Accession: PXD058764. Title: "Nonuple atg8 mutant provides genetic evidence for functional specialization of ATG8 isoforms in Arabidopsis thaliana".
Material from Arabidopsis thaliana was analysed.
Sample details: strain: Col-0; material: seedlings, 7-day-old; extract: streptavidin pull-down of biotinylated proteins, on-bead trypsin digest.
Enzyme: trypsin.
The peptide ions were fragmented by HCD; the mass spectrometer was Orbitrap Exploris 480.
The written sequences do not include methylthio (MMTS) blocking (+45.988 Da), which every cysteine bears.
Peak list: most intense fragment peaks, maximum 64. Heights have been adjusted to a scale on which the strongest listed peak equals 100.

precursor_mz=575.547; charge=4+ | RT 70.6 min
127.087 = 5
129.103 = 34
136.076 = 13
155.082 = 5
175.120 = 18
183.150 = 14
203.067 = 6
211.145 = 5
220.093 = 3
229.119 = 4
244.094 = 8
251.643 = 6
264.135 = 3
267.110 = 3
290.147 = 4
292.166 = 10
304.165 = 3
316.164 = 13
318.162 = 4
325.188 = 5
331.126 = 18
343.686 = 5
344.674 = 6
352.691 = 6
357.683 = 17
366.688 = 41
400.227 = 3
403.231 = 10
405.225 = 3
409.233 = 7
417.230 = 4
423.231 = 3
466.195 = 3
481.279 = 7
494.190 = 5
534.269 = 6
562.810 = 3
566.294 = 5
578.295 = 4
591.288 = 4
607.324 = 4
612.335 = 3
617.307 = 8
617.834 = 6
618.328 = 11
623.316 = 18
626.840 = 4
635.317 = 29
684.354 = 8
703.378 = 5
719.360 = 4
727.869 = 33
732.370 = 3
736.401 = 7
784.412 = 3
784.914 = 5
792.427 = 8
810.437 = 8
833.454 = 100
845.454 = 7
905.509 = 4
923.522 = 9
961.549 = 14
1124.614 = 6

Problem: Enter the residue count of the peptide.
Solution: It contains 20 residues.

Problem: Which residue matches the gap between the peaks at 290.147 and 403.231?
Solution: It works out to 113.084, which fits leucine or isoleucine (L/I) (residue mass 113.084).

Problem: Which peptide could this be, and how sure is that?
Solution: GPLHETPISDQYKPLGYLDR [firm, 99%]

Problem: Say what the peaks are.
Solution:
- y(7), 833.454
- b(7)++, 366.688
- y(12)++, 727.869
- b(6), 635.317
- y(5), 623.316
- y(1), 175.120
- int SDQ, 331.126
- b(7)-H2O++, 357.683
- y(8), 961.549
- int PL-CO, 183.150
- immonium Y, 136.076
- y(10)-NH3++, 618.328
- y(3), 403.231
- int YK, 292.166
- b(6)-H2O, 617.307
- int DQ, 244.094
- y(11)++, 684.354
- y(6), 736.401
- b(8), 845.454
- y(8)++, 481.279
- y(10)-H2O++, 617.834
- int SD, 203.067
- y(9), 1124.614
- b(5), 534.269
- int SDQY, 494.190
- y(4), 566.294
- int PL, 211.145
- a(2), 127.087
- b(2), 155.082
- y(13)++ M+1, 784.914
- b(6)++, 318.162
- y(7)++, 417.230
- int PLHET, 578.295
- y(2), 290.147
- y(10)++, 626.840
- a(6), 607.324
- int LD, 229.119
- y(9)++, 562.810
- b(8)++, 423.231
- y(13)++, 784.412
- b(7), 732.370
- b(4), 405.225
- int HE, 267.110

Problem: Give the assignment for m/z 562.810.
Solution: The annotation at m/z 562.810 is y(9)++, which stands for the last 9 residues (YKPLGYLDR), charge 2+.